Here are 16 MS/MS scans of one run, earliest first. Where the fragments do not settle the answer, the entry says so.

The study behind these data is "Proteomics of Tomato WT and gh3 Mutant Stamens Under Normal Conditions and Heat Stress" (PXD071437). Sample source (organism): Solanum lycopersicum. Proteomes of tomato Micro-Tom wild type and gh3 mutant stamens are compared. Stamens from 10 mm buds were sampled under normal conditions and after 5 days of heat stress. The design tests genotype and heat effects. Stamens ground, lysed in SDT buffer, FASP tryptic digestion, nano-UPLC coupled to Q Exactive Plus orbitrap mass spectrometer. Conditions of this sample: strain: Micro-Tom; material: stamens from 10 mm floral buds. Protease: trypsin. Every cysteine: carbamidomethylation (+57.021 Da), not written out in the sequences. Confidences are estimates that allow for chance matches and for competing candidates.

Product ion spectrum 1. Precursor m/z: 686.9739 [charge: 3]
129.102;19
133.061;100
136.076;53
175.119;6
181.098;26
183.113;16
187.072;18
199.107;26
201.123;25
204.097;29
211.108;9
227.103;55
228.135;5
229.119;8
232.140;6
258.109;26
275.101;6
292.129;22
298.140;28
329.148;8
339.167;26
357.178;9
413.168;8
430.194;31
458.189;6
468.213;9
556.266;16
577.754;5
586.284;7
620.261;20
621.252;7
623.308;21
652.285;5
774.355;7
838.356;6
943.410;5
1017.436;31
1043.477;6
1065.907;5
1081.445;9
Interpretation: EVQEAEQEKAEQETPEAN (prob. 90%)
Modified residues: none; Calculated mass: 2057.9025 Da; Precursor mass error: -1.3 ppm; Explained intensity: 44%; Backbone bonds with an ion: 6 of 17; Measured neutral mass: 2057.900 Da
Assigned peaks: 133.061 -> y1; 204.097 -> y2; 430.194 -> y4; 229.119 -> b2; 357.178 -> b3; 943.410 -> b8; 187.072 -> y2-17; 413.168 -> y4-17; 211.108 -> b2-18; 339.167 -> b3-18; 468.213 -> b4-18; 201.123 -> a2; 298.140 -> internal-PEA; 329.148 -> internal-QEA; 458.189 -> internal-QEAE

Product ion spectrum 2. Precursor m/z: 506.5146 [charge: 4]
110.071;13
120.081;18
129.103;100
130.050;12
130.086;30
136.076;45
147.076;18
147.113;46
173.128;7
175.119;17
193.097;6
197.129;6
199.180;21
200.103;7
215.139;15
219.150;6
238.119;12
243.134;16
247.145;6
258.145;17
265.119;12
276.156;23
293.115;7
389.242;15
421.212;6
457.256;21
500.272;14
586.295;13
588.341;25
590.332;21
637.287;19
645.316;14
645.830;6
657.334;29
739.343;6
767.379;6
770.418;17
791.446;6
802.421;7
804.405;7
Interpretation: ELLEM[+15.9949]QEKLQKM[+15.9949]TLEK (prob. 65%)
Measured neutral mass: 2022.029 Da
Assigned peaks: 147.113 -> y1; 276.156 -> y2; 389.242 -> y3; 243.134 -> b2; 767.379 -> b12^2+; 129.103 -> y1-18; 130.086 -> y1-17; 258.145 -> y2-18; 215.139 -> a2

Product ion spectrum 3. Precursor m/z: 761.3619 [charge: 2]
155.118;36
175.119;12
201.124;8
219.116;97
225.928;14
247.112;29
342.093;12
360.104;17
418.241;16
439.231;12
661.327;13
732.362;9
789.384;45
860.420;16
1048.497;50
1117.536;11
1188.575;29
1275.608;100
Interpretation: no confident match
Measured neutral mass: 1520.709 Da

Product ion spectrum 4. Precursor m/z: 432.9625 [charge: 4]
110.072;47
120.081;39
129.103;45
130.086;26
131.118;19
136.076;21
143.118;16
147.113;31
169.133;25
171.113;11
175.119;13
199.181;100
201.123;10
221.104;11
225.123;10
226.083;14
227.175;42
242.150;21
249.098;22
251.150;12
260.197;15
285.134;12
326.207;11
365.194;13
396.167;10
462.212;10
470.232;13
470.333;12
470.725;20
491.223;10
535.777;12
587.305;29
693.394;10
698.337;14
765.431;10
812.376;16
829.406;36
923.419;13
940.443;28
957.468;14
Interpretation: VQHFLGQCAQHFEK (prob. 45%)
Measured neutral mass: 1727.821 Da
Assigned peaks: 147.113 -> y1; 365.194 -> b3; 129.103 -> y1-18; 130.086 -> y1-17; 110.072 -> imm. H; 120.081 -> imm. F

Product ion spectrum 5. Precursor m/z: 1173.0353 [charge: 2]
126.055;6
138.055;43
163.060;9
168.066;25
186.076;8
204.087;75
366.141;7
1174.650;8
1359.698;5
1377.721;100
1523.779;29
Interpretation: MSFQGDSDDHDSKRFIFNAK (prob. 30%)
Measured neutral mass: 2344.056 Da
Assigned peaks: 366.141 -> b3

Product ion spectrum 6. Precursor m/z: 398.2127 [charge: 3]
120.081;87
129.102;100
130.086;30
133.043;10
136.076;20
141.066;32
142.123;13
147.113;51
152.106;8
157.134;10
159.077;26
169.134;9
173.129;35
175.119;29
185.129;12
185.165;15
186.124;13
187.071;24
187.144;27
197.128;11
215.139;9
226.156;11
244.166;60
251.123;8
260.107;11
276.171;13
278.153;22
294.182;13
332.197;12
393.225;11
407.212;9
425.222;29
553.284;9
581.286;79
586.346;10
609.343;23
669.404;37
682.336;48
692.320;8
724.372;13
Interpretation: no peptide assigned
Measured neutral mass: 1191.616 Da

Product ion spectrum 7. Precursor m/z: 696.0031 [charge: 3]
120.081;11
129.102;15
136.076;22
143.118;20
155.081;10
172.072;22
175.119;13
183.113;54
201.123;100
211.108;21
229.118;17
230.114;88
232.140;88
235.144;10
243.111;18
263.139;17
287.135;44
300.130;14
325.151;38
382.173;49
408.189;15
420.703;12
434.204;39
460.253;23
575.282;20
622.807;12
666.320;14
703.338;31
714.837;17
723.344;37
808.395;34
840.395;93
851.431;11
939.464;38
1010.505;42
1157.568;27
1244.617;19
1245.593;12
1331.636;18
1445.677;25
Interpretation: none found
Measured neutral mass: 2084.987 Da

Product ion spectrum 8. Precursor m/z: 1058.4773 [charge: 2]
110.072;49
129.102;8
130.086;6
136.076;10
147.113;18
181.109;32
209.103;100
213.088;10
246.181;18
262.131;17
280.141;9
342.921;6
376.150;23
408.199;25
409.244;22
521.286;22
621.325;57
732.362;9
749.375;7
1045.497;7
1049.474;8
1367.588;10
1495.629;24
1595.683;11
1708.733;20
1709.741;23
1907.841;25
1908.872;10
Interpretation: none found
Measured neutral mass: 2114.940 Da

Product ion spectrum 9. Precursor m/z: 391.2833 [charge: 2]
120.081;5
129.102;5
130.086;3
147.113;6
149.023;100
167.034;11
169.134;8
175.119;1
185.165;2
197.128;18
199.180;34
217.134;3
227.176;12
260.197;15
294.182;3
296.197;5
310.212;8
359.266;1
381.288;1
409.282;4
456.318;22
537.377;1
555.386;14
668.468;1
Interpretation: LIVPVLK (prob. 45%) / LLVPVLK (prob. 45%)
I/L variants: identical fragment masses.
Measured neutral mass: 780.552 Da
Assigned peaks for the leading candidate: 147.113 -> y1; 260.197 -> y2; 359.266 -> y3; 456.318 -> y4; 555.386 -> y5; 668.468 -> y6; 227.176 -> b2; 129.102 -> y1-18; 130.086 -> y1-17; 199.180 -> a2; 296.197 -> internal-VPV; 310.212 -> internal-IVP; 409.282 -> internal-IVPV

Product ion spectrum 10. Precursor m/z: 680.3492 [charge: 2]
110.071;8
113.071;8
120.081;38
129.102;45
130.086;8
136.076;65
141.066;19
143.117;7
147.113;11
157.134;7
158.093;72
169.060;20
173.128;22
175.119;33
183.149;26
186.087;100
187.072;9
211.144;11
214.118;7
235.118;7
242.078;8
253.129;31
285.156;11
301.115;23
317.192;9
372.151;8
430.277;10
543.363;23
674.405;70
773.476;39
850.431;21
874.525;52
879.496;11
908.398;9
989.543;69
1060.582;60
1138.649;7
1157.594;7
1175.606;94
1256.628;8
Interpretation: unknown
Measured neutral mass: 1358.684 Da

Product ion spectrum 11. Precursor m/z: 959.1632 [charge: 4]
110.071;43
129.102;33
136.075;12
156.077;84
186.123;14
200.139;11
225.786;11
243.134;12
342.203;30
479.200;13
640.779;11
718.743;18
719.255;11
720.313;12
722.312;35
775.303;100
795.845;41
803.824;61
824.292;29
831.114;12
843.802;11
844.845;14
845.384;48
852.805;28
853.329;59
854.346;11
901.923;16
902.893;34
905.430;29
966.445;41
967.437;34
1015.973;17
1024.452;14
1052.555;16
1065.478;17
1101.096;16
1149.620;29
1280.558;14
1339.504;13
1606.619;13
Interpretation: no confident match
Measured neutral mass: 3832.624 Da

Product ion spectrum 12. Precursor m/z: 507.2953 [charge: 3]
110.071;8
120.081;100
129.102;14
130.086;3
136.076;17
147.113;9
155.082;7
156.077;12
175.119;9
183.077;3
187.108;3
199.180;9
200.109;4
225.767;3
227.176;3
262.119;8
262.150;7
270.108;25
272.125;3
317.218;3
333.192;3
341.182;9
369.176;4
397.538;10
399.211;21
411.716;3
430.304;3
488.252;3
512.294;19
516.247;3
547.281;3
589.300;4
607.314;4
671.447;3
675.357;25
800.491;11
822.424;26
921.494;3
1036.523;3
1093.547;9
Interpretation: KFTETIELQIGLK (prob. 95%)
Modified residues: none; Calculated mass: 1518.8657 Da; Precursor mass error: -1.1 ppm; Explained intensity: 38%; Backbone bonds with an ion: 6 of 12; Measured neutral mass: 1518.864 Da
Assigned peaks: 147.113 -> y1; 317.218 -> y3; 430.304 -> y4; 671.447 -> y6; 800.491 -> y7; 607.314 -> b5; 129.102 -> y1-18; 130.086 -> y1-17; 488.252 -> b4-18; 589.300 -> b5-18; 120.081 -> imm. F

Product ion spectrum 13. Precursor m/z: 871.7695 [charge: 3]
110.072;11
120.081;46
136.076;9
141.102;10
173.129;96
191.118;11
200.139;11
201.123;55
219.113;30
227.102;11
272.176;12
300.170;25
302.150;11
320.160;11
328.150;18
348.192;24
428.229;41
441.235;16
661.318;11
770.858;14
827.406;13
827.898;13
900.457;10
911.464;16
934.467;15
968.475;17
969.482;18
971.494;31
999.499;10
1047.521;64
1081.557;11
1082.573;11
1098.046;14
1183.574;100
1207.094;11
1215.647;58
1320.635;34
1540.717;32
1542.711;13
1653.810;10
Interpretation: unidentified
Measured neutral mass: 2612.287 Da

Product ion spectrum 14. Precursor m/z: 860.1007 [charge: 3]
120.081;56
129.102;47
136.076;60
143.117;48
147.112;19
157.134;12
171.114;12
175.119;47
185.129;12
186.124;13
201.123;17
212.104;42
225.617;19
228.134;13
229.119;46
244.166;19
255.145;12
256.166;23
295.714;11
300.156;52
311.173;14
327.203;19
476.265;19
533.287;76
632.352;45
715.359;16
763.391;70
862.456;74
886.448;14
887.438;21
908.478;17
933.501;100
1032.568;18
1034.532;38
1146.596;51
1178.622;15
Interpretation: unknown
Measured neutral mass: 2577.280 Da

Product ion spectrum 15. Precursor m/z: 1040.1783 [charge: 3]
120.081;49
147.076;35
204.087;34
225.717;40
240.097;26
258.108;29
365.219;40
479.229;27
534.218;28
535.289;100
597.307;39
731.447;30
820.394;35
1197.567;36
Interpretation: no peptide assigned
Measured neutral mass: 3117.513 Da

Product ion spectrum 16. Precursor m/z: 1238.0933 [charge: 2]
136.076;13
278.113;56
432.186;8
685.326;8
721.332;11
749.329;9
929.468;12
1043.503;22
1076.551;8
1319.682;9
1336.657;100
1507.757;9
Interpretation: YNIPNGYM[+15.9949]GLPYFGNTLSYFK (prob. 60%)
Measured neutral mass: 2474.172 Da
Assigned peaks: 929.468 -> y8; 1076.551 -> y9; 1336.657 -> y11; 278.113 -> b2; 432.186 -> internal-PNGY; 136.076 -> imm. Y